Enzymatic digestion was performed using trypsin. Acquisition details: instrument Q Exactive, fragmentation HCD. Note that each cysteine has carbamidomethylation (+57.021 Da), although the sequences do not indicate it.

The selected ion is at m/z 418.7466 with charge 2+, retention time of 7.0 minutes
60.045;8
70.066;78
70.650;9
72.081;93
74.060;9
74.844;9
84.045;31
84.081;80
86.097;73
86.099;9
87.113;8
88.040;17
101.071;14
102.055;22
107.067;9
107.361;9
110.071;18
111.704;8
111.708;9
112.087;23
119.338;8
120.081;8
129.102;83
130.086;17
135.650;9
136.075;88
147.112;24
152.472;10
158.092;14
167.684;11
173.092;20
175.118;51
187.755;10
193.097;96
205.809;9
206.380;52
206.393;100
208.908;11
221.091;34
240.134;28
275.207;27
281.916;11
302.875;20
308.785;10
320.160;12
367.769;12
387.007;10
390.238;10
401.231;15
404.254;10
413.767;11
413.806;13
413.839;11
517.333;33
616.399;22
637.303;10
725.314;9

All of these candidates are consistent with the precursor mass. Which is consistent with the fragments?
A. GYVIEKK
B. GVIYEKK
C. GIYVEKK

Choice A, GYVIEKK. For the b and y ions, the match counts are 8 for A, 4 for B and 4 for C.

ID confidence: 0.99
Ion assignments:
* 193.097 = a2
* 72.081 = imm. V
* 136.075 = imm. Y
* 129.102 = y1-H2O
* 84.081 = imm. K-NH3
* 86.097 = imm. L/I
* 221.091 = b2
* 517.333 = y4
* 84.045 = imm. E-H2O
* 275.207 = y2
* 147.112 = y1
* 102.055 = imm. E
* 616.399 = y5
* 130.086 = y1-NH3
* 320.160 = b3
* 390.238 = y6++
* 404.254 = y3